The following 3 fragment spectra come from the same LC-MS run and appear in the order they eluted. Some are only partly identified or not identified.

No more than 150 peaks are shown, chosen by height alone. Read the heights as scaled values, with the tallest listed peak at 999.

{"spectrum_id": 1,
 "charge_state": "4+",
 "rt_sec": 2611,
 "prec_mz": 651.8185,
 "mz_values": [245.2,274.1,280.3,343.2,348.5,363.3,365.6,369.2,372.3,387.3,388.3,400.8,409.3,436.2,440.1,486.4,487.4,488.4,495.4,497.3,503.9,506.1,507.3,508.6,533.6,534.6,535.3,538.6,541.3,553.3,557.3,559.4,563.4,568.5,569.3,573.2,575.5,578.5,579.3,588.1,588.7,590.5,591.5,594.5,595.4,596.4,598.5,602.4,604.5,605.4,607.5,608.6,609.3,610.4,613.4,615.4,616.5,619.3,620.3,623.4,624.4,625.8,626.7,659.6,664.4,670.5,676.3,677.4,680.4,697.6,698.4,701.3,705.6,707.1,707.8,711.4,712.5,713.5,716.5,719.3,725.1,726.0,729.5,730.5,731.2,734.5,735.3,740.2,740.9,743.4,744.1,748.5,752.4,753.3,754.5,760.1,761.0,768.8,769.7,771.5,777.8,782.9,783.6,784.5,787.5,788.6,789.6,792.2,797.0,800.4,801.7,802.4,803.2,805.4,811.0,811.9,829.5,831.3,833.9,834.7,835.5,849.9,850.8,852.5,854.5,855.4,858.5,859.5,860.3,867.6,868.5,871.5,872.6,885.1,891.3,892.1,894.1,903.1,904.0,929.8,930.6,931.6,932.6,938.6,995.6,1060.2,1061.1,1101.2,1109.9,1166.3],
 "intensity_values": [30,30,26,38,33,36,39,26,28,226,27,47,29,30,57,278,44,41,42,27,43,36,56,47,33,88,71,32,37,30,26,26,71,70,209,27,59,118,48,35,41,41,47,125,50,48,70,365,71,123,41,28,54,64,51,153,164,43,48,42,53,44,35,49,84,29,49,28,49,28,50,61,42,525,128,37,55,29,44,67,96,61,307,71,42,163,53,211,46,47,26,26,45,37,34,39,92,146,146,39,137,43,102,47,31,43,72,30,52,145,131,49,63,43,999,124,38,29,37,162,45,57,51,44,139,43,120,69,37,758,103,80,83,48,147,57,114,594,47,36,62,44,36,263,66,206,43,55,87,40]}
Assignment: not identified

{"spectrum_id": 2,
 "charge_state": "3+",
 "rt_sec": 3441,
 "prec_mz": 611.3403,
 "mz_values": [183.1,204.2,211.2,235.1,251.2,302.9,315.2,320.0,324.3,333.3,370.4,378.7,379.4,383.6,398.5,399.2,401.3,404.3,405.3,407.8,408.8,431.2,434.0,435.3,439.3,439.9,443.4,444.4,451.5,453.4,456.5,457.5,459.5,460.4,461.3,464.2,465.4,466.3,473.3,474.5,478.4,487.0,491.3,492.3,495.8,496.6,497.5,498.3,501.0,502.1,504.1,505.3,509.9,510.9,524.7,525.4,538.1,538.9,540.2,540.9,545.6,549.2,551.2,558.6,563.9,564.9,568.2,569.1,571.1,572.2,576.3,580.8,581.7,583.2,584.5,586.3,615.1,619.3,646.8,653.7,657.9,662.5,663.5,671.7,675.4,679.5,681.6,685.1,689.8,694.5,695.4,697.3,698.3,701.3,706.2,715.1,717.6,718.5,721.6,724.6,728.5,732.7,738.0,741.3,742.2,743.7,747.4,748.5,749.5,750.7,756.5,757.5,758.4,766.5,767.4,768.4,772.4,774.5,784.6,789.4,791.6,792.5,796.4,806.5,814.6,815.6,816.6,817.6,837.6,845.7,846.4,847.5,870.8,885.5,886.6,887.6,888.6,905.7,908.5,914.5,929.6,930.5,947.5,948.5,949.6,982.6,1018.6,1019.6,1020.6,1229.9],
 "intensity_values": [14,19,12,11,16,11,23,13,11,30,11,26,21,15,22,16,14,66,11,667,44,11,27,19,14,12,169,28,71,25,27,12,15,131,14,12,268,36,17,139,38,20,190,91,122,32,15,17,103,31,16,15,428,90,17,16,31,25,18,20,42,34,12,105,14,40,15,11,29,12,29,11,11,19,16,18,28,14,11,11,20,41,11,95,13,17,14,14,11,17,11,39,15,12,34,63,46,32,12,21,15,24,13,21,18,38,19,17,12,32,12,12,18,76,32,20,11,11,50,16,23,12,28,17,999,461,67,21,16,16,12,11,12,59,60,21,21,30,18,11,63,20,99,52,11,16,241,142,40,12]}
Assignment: IHFVLSSYAPIISAE(+57.02)K [leaning, 70%]; IHFVLSSYAPIISAEK(+57.02) [doubtful, 5%]
Fragment ions, assuming the first: 315.2 is y2-H2O, 333.3 is y2, 404.3 is y3, 405.3 is y3 isotope, 407.8 is y7++, 443.4 is y8++, 465.4 is b8-H2O++, 474.5 is b8++, 491.3 is y4, 501.0 is b9-H2O++, 509.9 is b9++, 558.6 is b10++, 615.1 is b11++, 671.7 is b12++, 715.1 is b13++, 717.6 is y6, 766.5 is b7-H2O, 767.4 is b7-H2O isotope, 784.6 is b7, 791.6 is y14++, 814.6 is y7, 815.6 is y7 isotope, 885.5 is y8, 929.6 is b8-H2O, 930.5 is b8-H2O isotope, 947.5 is b8, 948.5 is b8 isotope, 1018.6 is b9, 1019.6 is b9 isotope

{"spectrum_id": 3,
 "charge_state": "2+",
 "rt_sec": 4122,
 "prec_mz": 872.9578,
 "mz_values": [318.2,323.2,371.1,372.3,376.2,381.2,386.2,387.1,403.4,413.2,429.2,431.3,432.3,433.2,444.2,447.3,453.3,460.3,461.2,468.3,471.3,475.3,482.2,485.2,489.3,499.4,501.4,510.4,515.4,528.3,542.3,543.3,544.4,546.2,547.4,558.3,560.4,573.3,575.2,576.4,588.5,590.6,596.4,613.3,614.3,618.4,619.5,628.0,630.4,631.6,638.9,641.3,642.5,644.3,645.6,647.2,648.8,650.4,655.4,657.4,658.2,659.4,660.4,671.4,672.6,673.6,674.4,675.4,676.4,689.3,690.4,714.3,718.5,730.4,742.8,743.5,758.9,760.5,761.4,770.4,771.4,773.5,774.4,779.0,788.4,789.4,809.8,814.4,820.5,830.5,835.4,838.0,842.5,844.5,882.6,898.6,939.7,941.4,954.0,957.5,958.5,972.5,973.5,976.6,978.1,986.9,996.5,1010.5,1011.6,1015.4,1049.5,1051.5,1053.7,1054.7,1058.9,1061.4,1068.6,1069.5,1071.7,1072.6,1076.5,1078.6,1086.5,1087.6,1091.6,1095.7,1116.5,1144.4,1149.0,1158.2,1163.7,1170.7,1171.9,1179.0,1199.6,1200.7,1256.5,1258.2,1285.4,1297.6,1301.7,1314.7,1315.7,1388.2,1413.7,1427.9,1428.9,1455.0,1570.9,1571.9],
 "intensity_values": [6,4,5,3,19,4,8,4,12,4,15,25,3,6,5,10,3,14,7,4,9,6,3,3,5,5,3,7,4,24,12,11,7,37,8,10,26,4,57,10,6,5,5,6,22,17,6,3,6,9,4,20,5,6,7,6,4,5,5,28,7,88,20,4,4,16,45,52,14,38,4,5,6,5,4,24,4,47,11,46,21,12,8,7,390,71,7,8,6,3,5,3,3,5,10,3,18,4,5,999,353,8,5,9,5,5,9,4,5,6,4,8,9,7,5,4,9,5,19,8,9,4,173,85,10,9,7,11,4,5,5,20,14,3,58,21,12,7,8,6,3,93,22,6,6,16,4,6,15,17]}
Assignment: AVFLDLEPSVVDE(+57.02)VR [tentative, 40%]; AVFLDLEPSVVD(+57.02)EVR [doubtful, 35%]
Fragment ions, assuming the first: 431.3 is b4, 432.3 is b4 isotope, 528.3 is b5-H2O, 546.2 is b5, 547.4 is b5 isotope, 575.2 is y4, 576.4 is y4 isotope, 641.3 is b6-H2O, 657.4 is y5-NH3, 658.2 is y5-NH3 isotope, 659.4 is b6, 660.4 is b6 isotope, 674.4 is y5, 760.5 is a7, 770.4 is b7-H2O, 771.4 is b7-H2O isotope, 788.4 is b7, 789.4 is b7 isotope, 957.5 is y8, 958.5 is y8 isotope, 1086.5 is y9, 1087.6 is y9 isotope, 1199.6 is y10, 1200.7 is y10 isotope, 1314.7 is y11, 1315.7 is y11 isotope

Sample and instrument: Sample: Euglena gracilis. Proteomic study of the flagella and pellicle of the photosynthetic protist Euglena gracilis. Isolated flagellar and pellicle fractions were each compared with whole cell lysate, three replicates each, to find proteins enriched in each fraction. The sample: strain: Z1; medium: Hutner's medium; material: flagellar fraction. Protein cleavage by trypsin. Spectra were recorded on LTQ Orbitrap Velos using CID fragmentation. Fragments were measured at unit resolution, so match them within 0.5 m/z.